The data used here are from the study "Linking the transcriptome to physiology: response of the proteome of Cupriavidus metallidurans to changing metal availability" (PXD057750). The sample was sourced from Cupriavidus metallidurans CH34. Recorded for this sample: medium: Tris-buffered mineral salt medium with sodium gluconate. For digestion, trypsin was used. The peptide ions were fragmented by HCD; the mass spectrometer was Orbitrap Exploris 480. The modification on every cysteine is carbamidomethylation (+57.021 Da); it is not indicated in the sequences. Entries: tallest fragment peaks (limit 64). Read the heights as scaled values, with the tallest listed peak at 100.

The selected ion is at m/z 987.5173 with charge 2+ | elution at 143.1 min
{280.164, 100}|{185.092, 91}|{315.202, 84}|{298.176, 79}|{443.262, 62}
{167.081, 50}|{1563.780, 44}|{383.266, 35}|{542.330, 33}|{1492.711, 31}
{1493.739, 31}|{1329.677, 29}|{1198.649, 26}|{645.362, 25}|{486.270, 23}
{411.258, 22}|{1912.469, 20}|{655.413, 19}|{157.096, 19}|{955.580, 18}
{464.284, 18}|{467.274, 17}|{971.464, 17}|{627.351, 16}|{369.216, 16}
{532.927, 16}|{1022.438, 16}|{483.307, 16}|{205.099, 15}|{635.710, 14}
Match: PSIIAYMEDGEILVGAPAK (0.99)
PTMs: none
Calculated monoisotopic mass: 1973.0180 Da
Precursor mass error: +1.1 ppm
Matched intensity: 77%
Cleavages seen: 9 of 18
Source protein: Chaperone protein DnaK (dnaK, O33522)
Organism: Cupriavidus metallidurans
Measured neutral mass: 1973.020 Da
Order not fixed by the main ion series: P1-S2, A5-Y6, E8-I12, G15-A16, P17-K19
Interpreted peaks: 157.10 -> a(2) | 167.08 -> b(2)-H2O | 185.09 -> b(2) | 280.16 -> b(3)-H2O | 298.18 -> b(3) | 315.20 -> y(3) | 369.22 -> y(4)-NH3 | 383.27 -> a(4) | 411.26 -> b(4) | 443.26 -> y(5) | 464.28 -> b(5)-H2O | 542.33 -> y(6) | 627.35 -> b(6)-H2O | 645.36 -> b(6) | 655.41 -> y(7) | 1198.65 -> y(12) | 1329.68 -> y(13) | 1563.78 -> y(15)